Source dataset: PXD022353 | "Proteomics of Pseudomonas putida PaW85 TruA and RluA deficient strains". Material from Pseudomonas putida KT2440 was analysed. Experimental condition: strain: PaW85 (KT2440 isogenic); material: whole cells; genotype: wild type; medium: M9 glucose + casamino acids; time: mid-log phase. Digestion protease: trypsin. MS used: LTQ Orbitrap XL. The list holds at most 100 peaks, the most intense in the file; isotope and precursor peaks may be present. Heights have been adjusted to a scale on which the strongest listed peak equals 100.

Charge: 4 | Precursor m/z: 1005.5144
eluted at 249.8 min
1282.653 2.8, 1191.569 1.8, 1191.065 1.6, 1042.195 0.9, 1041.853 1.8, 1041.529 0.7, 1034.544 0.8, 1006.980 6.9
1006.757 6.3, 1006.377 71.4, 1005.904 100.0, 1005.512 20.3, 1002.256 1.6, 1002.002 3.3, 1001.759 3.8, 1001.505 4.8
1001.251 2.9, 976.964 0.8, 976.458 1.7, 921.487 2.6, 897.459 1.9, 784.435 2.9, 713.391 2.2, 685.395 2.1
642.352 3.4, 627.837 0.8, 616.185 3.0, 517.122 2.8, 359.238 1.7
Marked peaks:
- y3 +LAR, 359.238
- y6 +PAD, 642.352
- y7 +A, 713.391
- y8 +A, 784.435
- y9 +H, 921.487
- y18^2+, 976.458
- y22^2+, 1191.065
- y29^3+, 1041.529
- b8, 897.459
- b11^2+ +PLF, 627.837
- b19^2+, 1034.544
- b24-17^2+, 1282.653
- p-17^4+, 1001.251
- p^4+, 1005.512
- y18^2+ isotope, 976.964
- p-17^4+ isotope, 1001.505
- p-17^4+ 2nd isotope, 1001.759
- p-17^4+ 3rd isotope, 1002.002
- y22^2+ isotope, 1191.569
Candidate sequences:
1) NIGQHALYPLFIASLAETKLDDVAEEC(cam)VHAAPADLAR | 90%
Mods: carbamidomethylation on C27 | Chemical formula: C178H280N48O56S | Calculated mass: 4018.0259 Da | Error: +0.7 ppm | Share of listed intensity explained: 24% | Bonds covered: 9 of 36 | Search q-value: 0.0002 | Organism: Pseudomonas putida | Residues whose order the peaks leave open: N1-Y8, P9-F11, I12-L15, A16-K19, L20-V28, P32-D34, L35-R37